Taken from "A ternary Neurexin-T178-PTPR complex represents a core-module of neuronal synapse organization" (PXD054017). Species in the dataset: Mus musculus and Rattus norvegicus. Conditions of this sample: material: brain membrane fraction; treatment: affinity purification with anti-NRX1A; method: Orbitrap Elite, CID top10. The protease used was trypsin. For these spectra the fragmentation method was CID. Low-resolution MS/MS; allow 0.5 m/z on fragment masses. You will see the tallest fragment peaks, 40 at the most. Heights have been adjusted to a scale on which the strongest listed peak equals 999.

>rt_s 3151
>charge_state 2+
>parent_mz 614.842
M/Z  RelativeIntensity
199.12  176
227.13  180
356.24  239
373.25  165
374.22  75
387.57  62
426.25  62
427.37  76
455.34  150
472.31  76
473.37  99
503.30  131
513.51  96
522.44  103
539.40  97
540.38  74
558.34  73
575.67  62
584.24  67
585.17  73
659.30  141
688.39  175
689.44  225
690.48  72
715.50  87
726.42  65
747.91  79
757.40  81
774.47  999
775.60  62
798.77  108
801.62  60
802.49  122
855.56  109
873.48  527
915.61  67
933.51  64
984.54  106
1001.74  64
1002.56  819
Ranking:
1. LIEVN[Deamidated]GVDLAGK, 99%
Modified residues: deamidation on N5
Chemical formula: C54H93N13O19
Calculated monoisotopic mass: 1227.6711 Da
Matched intensity: 64%
Backbone bonds with an ion: 6 of 11
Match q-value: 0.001
Measured neutral mass: 1227.669 Da
Order not shown by the fragments: G6-V7, D8-K12
Assignments: y5 503.30, y7 659.30, y8 774.47, y9 873.48, y10 1002.56, y11^2+ 558.34, b2 227.13, b3 356.24, b4 455.34, b7 726.42, y8-17 757.40, y9-18 855.56, y10-18 984.54, a2 199.12, a4 427.37, y8 13C 775.60